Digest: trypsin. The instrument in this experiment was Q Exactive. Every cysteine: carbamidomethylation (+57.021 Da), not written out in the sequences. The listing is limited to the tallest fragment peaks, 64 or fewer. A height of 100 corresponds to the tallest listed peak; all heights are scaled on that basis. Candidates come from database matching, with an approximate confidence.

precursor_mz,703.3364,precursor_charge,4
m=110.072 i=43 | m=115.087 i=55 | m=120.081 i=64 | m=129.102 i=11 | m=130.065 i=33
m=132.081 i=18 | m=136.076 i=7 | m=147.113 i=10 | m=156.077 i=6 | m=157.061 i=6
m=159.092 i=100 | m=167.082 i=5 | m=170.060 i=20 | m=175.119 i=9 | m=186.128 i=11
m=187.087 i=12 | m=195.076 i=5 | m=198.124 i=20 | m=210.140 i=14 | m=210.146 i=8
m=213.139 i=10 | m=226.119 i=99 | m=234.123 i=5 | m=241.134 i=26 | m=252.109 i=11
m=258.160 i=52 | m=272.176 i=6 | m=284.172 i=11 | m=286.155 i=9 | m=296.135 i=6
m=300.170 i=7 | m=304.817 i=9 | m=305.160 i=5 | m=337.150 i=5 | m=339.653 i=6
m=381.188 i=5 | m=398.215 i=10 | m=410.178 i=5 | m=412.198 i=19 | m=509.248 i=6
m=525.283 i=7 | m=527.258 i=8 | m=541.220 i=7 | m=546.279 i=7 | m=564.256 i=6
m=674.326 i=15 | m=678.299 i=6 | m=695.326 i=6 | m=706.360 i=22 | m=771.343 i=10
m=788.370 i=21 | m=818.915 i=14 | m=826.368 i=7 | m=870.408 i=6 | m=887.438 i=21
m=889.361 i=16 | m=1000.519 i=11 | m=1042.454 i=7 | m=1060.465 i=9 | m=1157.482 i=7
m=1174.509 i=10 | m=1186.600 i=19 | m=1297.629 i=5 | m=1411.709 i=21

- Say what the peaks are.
  159.092: immonium W, 226.119: internal-PQ, 120.081: immonium F, 258.160: a2, 110.072: immonium H, 706.360: y11++, 1411.709: y11, 788.370: y6, 887.438: y7, 198.124: internal-PQ-CO, 412.198: internal-PQW, 1186.600: y9, 674.326: y5, 818.915: y13++, 284.172: y2, 129.102: y1-H2O, 1000.519: y8, 252.109: internal-HN, 1174.509: b10, 147.113: y1, 771.343: y6-NH3, 398.215: y3, 286.155: b2, 1060.465: b9, 527.258: y4, 300.170: internal-WL, 546.279: y13+++, 1157.482: b10-NH3, 525.283: internal-PQWL, 826.368: b7, 1042.454: b9-H2O, 272.176: internal-WL-CO, 870.408: y7-NH3, 678.299: b6-NH3, 695.326: b6, 296.135: internal-SAH, 339.653: b6-NH3++, 509.248: y4-H2O, 381.188: y3-NH3, 1297.629: y10-NH3, 410.178: internal-SAHN

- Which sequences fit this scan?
  WVSAHNMFSNPQPQWLVNFENHK 99%

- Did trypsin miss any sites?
  Count: 0.

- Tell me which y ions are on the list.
  y1, y2, y3, y4, y5, y6, y7, y8, y9, y11 and y13.

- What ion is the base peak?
  Ion: immonium W. m/z: 159.092. Corresponds to the immonium ion of tryptophan.